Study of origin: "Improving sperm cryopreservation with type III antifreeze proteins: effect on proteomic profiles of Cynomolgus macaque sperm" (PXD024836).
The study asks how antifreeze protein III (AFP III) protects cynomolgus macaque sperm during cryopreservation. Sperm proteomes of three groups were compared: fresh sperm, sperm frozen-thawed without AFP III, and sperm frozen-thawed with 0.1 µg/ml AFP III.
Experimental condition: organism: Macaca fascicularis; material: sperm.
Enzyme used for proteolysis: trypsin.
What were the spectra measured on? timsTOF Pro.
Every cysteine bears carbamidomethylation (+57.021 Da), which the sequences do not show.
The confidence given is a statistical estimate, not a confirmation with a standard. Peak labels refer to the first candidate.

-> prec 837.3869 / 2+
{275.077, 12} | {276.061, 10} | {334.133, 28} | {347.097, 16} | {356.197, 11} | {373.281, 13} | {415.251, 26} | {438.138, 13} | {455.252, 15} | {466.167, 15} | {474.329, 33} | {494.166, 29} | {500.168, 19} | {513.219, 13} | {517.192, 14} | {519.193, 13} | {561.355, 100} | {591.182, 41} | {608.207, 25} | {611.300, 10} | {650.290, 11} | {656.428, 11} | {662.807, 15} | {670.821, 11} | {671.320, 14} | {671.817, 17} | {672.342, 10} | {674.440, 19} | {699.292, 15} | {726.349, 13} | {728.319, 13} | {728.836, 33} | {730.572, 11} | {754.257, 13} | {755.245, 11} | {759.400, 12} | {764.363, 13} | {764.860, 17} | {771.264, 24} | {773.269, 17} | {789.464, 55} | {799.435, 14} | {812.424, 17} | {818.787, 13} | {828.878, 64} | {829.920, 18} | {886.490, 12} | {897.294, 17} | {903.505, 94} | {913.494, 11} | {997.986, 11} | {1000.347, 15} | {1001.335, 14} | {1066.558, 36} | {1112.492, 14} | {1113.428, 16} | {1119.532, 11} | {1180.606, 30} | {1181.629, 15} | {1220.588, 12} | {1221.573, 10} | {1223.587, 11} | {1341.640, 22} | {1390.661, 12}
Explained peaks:
275.08,int CN
276.06,int N(+0.98)C
334.13,b(3)
347.10,int AN(+0.98)C
373.28,y(3)
415.25,int ISTL
438.14,int CNY
466.17,a(4)
474.33,y(4)
494.17,b(4)
561.36,y(5)
591.18,b(5)-NH3
608.21,b(5)
656.43,y(6)-H2O
670.82,y(11)++
671.32,y(11)++ isotope
671.82,y(11)++ 2nd isotope
674.44,y(6)
754.26,b(6)-NH3
771.26,b(6)
789.46,y(7)
828.88,prec-NH3++
886.49,y(8)-NH3
903.51,y(8)
1000.35,b(8)
1066.56,y(9)
1113.43,b(9)
1180.61,y(10)
Peptide: FAN(+0.98)CNYNDISTLLK (0.95)
Modifications: deamidation on N3
Formula: C73H112N18O25S
Error: -10.4 ppm
Intensity explained: 61%
Cleavages seen: 9 of 13
Measured neutral mass: 1672.759 Da
Order not fixed by the main ion series: F1-N3, L12-K14